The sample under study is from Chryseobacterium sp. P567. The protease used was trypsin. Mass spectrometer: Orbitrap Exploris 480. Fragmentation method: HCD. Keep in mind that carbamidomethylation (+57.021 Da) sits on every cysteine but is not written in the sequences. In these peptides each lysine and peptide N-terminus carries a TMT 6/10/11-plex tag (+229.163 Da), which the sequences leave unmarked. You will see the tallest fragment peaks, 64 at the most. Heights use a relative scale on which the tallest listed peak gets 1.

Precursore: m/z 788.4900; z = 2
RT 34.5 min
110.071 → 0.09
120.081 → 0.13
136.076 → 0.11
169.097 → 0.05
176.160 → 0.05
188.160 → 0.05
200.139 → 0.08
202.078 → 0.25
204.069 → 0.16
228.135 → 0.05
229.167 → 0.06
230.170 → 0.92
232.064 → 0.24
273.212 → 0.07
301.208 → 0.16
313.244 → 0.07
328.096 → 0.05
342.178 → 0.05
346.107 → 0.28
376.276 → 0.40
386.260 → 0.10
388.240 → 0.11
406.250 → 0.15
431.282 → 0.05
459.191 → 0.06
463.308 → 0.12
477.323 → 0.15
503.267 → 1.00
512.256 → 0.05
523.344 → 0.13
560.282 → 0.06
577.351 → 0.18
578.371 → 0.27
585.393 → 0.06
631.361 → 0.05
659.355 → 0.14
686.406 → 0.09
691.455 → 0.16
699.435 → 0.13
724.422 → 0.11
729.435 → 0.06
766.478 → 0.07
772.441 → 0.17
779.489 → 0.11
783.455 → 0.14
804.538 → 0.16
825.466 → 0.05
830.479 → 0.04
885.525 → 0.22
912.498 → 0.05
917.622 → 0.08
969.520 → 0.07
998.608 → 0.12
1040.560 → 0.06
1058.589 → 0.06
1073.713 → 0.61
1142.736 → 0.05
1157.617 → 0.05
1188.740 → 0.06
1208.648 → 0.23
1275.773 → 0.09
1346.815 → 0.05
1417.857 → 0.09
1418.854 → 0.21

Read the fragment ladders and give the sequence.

The precursor appears at m/z 788.4900 with charge 2+; its neutral mass is 1574.965 Da.

Here is the y series, read from the C-terminus and starting from water plus a proton (19.018):
y1 376.276: +357.258 = K(+229.16)
y2 477.323: +101.047 = T
y3 578.371: +101.048 = T
y4 691.455: +113.084 = L/I
y5 804.538: +113.083 = L/I
y6 917.622: +113.084 = L/I
y 1073.713: +156.091 = a gap that fits R, or G + V (order open)
y 1188.740: +115.027 = perhaps D
y 1275.773: +87.033 = S
The last y ion falls 300.20 short of MH+, which corresponds to A with the terminal +229.16

b series, reading in from the N-terminus, initial value a proton (1.007):
b1 301.208: +300.201 = A with the terminal +229.16
b2 388.240: +87.032 = S
b3 503.267: +115.027 = perhaps D
b4 560.282: +57.015 = G
b5 659.355: +99.073 = V
b6 772.441: +113.086 = L/I
b7 885.525: +113.084 = L/I
b8 998.608: +113.083 = L/I
Going from the last b ion to the whole peptide (MH+ minus water): 559.35 = a gap, not read here

Putting the steps together: AS(115.027 Da)GVLLLTTK. This is not a full sequence. Any L could be I.

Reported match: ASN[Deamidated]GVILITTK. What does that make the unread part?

115.027: N[Deamidated], 115.027 by calculation
Its calculated mass is 1574.965 Da, and the precursor gives 1574.965.

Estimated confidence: confident, 99%
Peaks accounted for:
  503.267 b3
  230.170 cleaved tag
  1073.713 y8
  376.276 y1
  578.371 y3
  885.525 b7
  772.441 b6
  691.455 y4
  301.208 b1
  804.538 y5
  477.323 y2
  659.355 b5
  998.608 b8
  779.489 prec-H2O(2+)
  388.240 b2
  1275.773 y10
  917.622 y6
  273.212 a1
  560.282 b4
  1188.740 y9
  631.361 a5